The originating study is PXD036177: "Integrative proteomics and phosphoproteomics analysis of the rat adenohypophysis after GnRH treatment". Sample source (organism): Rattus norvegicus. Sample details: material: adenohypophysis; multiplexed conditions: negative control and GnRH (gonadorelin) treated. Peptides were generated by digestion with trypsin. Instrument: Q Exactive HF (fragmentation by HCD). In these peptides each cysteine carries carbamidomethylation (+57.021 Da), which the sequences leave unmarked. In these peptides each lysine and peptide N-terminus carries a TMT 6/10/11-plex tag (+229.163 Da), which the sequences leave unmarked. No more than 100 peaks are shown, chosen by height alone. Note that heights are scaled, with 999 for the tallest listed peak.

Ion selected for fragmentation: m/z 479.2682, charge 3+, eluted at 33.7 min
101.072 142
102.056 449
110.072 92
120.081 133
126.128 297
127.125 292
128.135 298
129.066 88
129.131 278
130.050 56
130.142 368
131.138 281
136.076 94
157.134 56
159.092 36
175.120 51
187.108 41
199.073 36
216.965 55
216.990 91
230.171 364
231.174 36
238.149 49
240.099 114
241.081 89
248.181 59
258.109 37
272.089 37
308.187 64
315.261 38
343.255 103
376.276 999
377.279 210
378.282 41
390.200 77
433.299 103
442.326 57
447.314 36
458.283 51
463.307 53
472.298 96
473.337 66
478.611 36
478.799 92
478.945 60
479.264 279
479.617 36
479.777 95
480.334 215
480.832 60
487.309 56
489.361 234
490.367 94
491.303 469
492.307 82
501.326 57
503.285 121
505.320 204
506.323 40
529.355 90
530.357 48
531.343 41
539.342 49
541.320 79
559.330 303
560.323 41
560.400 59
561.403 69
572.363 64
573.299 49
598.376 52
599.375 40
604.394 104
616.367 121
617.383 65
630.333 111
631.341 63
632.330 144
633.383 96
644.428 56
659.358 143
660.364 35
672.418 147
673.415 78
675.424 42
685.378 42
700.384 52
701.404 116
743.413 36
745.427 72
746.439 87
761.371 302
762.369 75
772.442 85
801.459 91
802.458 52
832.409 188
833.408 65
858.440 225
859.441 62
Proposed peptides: {"CIEEAIDK": 0.99}
Formula: C56[13C]8H108N12[15N]2O20S
Calculated mass: 1434.7794 Da
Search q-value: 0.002
Protein: Glutamine synthetase (Glul, P09606)
Residues: 269-276
Organism: Rattus norvegicus
Peak identities: [(376.276, "y1"), (491.303, "y2"), (675.424, "y4"), (390.200, "b1"), (503.285, "b2"), (632.330, "b3"), (761.371, "b4"), (832.409, "b5"), (479.264, "prec+++"), (102.056, "imm. E"), (230.171, "tag ion"), (126.128, "tag reporter"), (127.125, "tag reporter"), (128.135, "tag reporter"), (129.131, "tag reporter"), (130.142, "tag reporter"), (131.138, "tag reporter"), (231.174, "tag ion isotope"), (377.279, "y1 isotope"), (378.282, "y1 2nd isotope"), (492.307, "y2 isotope"), (762.369, "b4 isotope"), (833.408, "b5 isotope")]